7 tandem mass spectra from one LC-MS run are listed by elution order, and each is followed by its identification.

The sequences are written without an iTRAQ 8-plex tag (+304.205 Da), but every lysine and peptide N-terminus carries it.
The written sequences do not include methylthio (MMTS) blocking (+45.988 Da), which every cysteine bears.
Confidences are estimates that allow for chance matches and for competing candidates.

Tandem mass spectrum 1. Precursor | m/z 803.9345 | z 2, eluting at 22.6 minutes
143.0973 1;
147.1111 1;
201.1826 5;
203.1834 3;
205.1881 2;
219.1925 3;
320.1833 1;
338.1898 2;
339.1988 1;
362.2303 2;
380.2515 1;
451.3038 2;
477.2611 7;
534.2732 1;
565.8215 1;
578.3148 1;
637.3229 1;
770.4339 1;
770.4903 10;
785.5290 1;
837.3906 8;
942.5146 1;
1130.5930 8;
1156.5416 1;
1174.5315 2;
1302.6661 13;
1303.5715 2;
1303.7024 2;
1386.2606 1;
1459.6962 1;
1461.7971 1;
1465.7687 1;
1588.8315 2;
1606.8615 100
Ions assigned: y_3 = 770.4903, y_5 = 942.5146, y_7 = 1130.5930, b_1 = 362.2303, b_2 = 477.2611, b_3 = 578.3148, b_6 = 837.3906, b_8 = 1156.5416, precursor = 1606.8615
Top candidate: GDTSGDYRK
Est. probability: 99%
Elemental formula: C54[13C]14H111N19[15N]2O23
Calculated mass: 1605.8572 Da
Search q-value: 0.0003

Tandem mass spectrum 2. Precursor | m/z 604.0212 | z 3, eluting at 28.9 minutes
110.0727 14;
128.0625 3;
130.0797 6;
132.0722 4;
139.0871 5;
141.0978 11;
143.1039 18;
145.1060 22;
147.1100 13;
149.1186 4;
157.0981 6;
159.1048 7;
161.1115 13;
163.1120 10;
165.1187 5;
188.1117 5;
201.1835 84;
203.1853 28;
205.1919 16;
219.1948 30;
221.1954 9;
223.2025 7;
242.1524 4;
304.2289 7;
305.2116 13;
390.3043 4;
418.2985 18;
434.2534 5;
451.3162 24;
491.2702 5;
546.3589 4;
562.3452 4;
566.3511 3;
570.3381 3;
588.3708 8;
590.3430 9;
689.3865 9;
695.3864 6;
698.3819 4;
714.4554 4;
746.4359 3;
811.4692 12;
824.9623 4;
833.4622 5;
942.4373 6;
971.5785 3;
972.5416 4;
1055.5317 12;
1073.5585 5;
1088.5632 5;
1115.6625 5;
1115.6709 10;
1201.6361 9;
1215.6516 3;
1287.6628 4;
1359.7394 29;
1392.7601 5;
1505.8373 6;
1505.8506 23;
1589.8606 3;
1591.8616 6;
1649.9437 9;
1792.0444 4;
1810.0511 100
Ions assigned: y_1 = 451.3162, y_2 = 588.3708, b_1 = 434.2534, b_2 = 491.2702, b_3 = 590.3430, b_5 = 746.4359, b_7 = 972.5416, b_10 = 1359.7394, a_3 = 562.3452, imm H = 110.0727, intact tag = 305.2116
Top candidate: EGVVGPELHHK
Est. probability: 90%
Elemental formula: C67[13C]14H132N22[15N]2O22
Calculated mass: 1809.0358 Da
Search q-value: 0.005
Species: Homo sapiens

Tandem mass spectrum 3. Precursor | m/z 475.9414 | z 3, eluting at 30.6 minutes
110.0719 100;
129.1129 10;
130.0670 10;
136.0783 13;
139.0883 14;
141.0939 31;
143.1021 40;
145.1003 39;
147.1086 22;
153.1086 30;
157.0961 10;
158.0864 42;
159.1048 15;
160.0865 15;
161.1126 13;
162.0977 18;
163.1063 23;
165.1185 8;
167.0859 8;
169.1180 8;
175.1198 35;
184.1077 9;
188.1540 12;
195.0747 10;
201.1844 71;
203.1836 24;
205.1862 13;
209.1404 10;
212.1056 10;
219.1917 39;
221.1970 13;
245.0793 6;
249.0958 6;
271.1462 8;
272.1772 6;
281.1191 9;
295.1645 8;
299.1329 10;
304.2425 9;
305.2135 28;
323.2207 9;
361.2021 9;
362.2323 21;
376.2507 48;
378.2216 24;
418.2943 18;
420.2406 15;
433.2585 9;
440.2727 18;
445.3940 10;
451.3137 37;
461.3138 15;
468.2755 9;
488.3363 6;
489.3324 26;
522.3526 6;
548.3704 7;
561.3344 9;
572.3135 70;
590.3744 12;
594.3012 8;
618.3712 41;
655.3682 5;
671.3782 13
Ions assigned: y_1 = 175.1198, y_5 = 572.3135, y_6 = 671.3782, b_1 = 376.2507, b_2 = 489.3324, b_3 = 618.3712, b_4++ = 378.2216, a_3 = 590.3744, internal PNS = 299.1329, imm H = 110.0719, imm R = 129.1129, intact tag = 305.2135
Top candidate: ALEHVPNSVR
Est. probability: 99%
Elemental formula: C55[13C]7H104N19[15N]O18
Calculated mass: 1424.8043 Da
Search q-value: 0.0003
Species: Homo sapiens

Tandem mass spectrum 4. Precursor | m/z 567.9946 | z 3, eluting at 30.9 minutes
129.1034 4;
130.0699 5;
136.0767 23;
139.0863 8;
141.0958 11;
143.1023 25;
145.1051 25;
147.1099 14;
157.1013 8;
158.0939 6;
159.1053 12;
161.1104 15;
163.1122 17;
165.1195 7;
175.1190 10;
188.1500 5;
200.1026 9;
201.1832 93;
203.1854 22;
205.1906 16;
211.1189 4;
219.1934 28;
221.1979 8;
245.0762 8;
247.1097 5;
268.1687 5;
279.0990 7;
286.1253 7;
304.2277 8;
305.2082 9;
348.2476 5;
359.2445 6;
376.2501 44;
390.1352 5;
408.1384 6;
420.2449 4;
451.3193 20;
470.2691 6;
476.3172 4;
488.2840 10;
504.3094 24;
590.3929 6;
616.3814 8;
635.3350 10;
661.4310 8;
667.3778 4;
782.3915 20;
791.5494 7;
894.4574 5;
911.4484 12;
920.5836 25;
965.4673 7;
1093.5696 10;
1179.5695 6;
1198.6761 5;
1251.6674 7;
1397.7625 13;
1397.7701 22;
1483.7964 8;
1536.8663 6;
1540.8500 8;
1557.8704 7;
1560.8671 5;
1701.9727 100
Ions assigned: y_1 = 451.3193, y_4 = 791.5494, y_5 = 920.5836, y_7 = 1198.6761, b_1 = 376.2501, b_2 = 504.3094, b_3 = 667.3778, b_4 = 782.3915, b_5 = 911.4484, b_8 = 1251.6674, y_2-NH3 = 590.3929, y_3-NH3 = 661.4310, a_2 = 476.3172, precursor = 1701.9727, internal YDE = 408.1384, imm Y = 136.0767
Top candidate: AQYDELARK
Est. probability: 99%
Elemental formula: C61[13C]14H124N20[15N]2O22
Calculated mass: 1700.9671 Da
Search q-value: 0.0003
Species: Homo sapiens

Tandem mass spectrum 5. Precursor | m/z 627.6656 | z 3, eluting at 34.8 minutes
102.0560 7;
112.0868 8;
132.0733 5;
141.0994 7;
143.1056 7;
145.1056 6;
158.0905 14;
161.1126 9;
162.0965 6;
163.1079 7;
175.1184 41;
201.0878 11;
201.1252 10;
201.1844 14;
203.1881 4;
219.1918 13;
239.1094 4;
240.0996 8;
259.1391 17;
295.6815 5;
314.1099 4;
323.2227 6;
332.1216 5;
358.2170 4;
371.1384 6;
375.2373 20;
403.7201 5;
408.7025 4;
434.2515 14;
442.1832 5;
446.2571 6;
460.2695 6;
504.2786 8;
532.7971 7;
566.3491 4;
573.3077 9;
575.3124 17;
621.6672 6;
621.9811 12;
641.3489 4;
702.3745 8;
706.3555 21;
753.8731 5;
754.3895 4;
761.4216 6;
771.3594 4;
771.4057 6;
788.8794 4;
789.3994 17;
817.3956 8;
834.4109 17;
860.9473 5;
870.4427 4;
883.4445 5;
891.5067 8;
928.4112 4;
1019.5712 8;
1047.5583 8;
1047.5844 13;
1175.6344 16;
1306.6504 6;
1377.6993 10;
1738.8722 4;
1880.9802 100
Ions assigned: y_1 = 175.1184, y_3 = 375.2373, y_4 = 504.2786, y_5 = 575.3124, y_6 = 706.3555, y_7 = 834.4109, b_1 = 434.2515, b_2++ = 295.6815, b_4++ = 403.7201, b_5++ = 460.2695, b_6 = 1047.5844, b_7 = 1175.6344, b_8 = 1306.6504, b_9 = 1377.6993, b_10++ = 753.8731, y_1-NH3 = 158.0905, y_2-NH3 = 259.1391, y_7-NH3 = 817.3956, y_7-H2O++ = 408.7025, b_3-NH3 = 702.3745, b_4-NH3 = 789.3994, a_6 = 1019.5712, precursor-H2O+++ = 621.6672, precursor-NH3+++ = 621.9811, precursor = 1880.9802, internal AE = 201.0878, internal SL = 201.1252, imm E = 102.0560, imm R-NH3 = 112.0868
Top candidate: ERESLQQMAEVTR
Est. probability: 99%
Elemental formula: C70[13C]7H133N24[15N]O27S
Calculated mass: 1879.9729 Da
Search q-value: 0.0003
Species: Homo sapiens

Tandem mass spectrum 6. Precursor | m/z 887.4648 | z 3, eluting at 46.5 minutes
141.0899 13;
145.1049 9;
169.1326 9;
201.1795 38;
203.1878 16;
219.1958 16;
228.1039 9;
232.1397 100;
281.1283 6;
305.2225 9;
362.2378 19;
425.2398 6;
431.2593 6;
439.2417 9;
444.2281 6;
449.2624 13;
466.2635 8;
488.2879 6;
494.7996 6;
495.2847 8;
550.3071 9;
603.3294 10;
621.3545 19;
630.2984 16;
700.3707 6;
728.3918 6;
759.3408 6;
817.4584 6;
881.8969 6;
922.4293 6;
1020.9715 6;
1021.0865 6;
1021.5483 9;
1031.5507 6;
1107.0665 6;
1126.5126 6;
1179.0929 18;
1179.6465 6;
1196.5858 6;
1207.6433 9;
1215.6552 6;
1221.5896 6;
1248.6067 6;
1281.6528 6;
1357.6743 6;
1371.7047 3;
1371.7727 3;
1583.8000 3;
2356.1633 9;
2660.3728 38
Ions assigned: y_2 = 232.1397, y_5 = 630.2984, y_6 = 759.3408, y_11 = 1357.6743, b_1 = 362.2378, b_2 = 449.2624, b_3 = 550.3071, b_4 = 621.3545, b_6 = 817.4584, y_9-NH3 = 1126.5126, y_13-H2O = 1583.8000, b_2-H2O = 431.2593, b_4-H2O = 603.3294, precursor = 2660.3728
Top candidate: GSTAPVGGGAFPTIVEREPWDGR
Est. probability: 90%
Elemental formula: C111[13C]7H182N33[15N]O36
Calculated mass: 2659.3661 Da
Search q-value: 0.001
Species: Homo sapiens

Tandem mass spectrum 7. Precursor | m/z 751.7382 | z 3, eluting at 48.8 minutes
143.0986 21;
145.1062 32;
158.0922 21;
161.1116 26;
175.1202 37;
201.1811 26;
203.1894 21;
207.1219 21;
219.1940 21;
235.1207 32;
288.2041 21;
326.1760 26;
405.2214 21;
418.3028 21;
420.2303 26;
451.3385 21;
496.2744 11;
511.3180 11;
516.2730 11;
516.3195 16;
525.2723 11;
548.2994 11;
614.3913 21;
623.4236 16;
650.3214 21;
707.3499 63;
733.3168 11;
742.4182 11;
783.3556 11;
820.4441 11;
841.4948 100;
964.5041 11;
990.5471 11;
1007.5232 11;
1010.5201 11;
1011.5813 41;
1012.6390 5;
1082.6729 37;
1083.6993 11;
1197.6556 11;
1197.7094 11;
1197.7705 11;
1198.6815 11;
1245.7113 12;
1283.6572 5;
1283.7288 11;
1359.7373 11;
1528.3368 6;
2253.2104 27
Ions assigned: y_1 = 175.1202, y_4 = 516.3195, y_7 = 841.4948, y_9 = 1011.5813, y_11 = 1245.7113, b_4 = 707.3499, b_5 = 820.4441, b_10++ = 650.3214, y_1-NH3 = 158.0922, precursor = 2253.2104, internal PLD = 326.1760
Top candidate: GTEDITSPHGIPLDLLDR
Est. probability: 90%
Elemental formula: C91[13C]7H161N26[15N]O33
Calculated mass: 2252.1955 Da
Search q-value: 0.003
Species: Homo sapiens

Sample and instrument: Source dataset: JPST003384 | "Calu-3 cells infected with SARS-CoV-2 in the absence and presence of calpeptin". The sample was taken from Homo sapiens. Conditions of this sample: strain: Calu-3; material: cells. Enzymatic digestion was performed using trypsin. Measurements were performed with TripleTOF 5600 as the instrument.